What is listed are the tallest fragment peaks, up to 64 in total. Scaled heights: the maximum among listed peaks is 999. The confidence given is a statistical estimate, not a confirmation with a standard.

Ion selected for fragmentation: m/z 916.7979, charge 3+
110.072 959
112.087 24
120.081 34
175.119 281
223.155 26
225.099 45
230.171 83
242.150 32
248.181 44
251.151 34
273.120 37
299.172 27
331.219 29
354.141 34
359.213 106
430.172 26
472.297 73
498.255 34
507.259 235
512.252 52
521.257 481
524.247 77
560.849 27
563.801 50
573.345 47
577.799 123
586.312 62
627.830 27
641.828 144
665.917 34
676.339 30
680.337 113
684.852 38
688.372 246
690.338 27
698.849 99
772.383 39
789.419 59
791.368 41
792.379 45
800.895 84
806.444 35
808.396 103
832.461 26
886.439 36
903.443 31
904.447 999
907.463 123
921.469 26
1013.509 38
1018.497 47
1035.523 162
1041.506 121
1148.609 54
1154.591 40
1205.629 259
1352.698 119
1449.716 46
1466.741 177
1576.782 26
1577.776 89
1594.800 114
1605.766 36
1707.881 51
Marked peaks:
mz,ion
175.119,y1 +R
524.247,y4 +SFD
680.337,y6 +GV
808.396,y7 +Q
907.463,y8 +V
1035.523,y9 +Q
1148.609,y10 +I
1205.629,y11 +G
1352.698,y12 +F
1466.741,y13 +N
1594.800,y14 +Q
1707.881,y15 +L
359.213,b1 +(+229.16)-E
472.297,b2 +I
573.345,b3 +T
688.372,b4 +D
789.419,b5 +T
904.447,b6 +D
1041.506,b7 +H
521.257,b7(2+)
1154.591,b8 +L
577.799,b8(2+)
641.828,b9(2+) +Q
698.849,b10(2+) +N
772.383,b11(2+) +F
800.895,b12(2+) +G
921.469,b14(2+) +IQ
273.120,y2-17
791.368,y7-17
1018.497,y9-17
1449.716,y13-17
1576.782,y14-18
1577.776,y14-17
886.439,b6-18
512.252,b7-18(2+)
690.338,b10-17(2+)
792.379,b12-17(2+)
331.219,a1
1013.509,a7
223.155,internal HL-28
242.150,internal LQ
251.151,internal HL
299.172,internal GIQ
354.141,internal TDH
110.072,imm(H)
112.087,imm(R-17)
120.081,imm(F)
230.171,tag ion
Assignment: (+229.16)-EITDTDHLQNFGIQVQGVSFDR, 0.99
Mods: a TMT 6/10/11-plex tag on the N-terminus | Formula: C117[13C]4H187N32[15N]O40 | Precursor mass error: +0.0 ppm | Explained intensity: 89% | Bond coverage: 18 of 21 | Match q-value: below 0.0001 | Observed mass: 2747.372 Da | Order taken from the database: G17-V18, S19-D21

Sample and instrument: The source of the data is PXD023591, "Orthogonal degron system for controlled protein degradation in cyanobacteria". Derived from Synechococcus elongatus PCC 7942 = FACHB-805. Conditions of this sample: strain: PCC 7942; method: TMT labelling, nanoLC-MS/MS Q Exactive HF-X, HCD DDA; mixed conditions: uninduced, 2 h induced, 4 h induced degron system (3 replicates each). Cleaved with trypsin.